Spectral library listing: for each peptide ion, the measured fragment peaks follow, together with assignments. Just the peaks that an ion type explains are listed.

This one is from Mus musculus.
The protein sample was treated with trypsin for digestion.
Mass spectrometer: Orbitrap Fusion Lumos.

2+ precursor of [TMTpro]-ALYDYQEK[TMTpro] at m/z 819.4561
136.0756	41	Imm-Y
305.2141	408	tag ion
348.2566	247	a1
376.2514	896	b1
392.1811	38	internal LYD
451.3196	561	y1
461.3412	88	a2
489.3355	567	b2
562.3510	38	y2-H2O
580.3618	366	y2
624.4044	91	a3
652.3989	269	b3
690.4101	48	y3-H2O
708.4208	247	y3
767.4251	999	b4
871.4825	555	y4
902.4922	75	a5
930.4890	281	b5
986.5094	248	y5
1030.5486	74	a6
1058.5446	259	b6
1149.5728	197	y6
1187.5883	219	b7
1262.6549	164	y7
P(correct): 0.99

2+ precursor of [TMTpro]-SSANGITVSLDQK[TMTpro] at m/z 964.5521
305.2136	751	tag ion
364.2506	115	a1
392.2457	743	b1
451.3190	829	y1
479.2772	348	b2
550.3139	551	b3
561.3684	129	y2-H2O
562.3519	337	y2-NH3
579.3776	999	y2
636.3636	124	a4
664.3575	467	b4
694.4038	485	y3
721.3790	792	b5
806.4659	349	a6
834.4611	721	b6
894.5201	694	y5
935.5106	590	b7
993.5865	204	y6
1016.5652	291	b8-H2O
1034.5796	306	b8
1094.6340	320	y7
1121.6074	199	b9
1264.7375	116	y9
1349.7212	207	b11
P(correct): 0.99